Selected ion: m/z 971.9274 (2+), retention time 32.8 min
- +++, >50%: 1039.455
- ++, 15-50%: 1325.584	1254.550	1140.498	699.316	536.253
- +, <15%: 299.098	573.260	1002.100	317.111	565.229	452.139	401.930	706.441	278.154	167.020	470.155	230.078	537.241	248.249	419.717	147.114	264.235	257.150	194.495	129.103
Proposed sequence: TSDNSIANTPQDYSGNMK [90%]
Modified residues: none
Molecular formula: C78H123N23O33S
Matched intensity: 72%
Bonds covered: 8 of 17
Protein's organism: Homo sapiens
Observed mass: 1941.840 Da
Peaks accounted for: 129.103 = y1-H2O, 147.114 = y1, 230.078 = DN internal, 278.154 = y2, 299.098 = SDN-H2O internal, 317.111 = SDN internal, 536.253 = y5, 699.316 = y6, 1039.455 = y9, 1140.498 = y10, 1254.550 = y11, 1325.584 = y12

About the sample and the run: Biological source: Homo sapiens. Precursors were fragmented using HCD.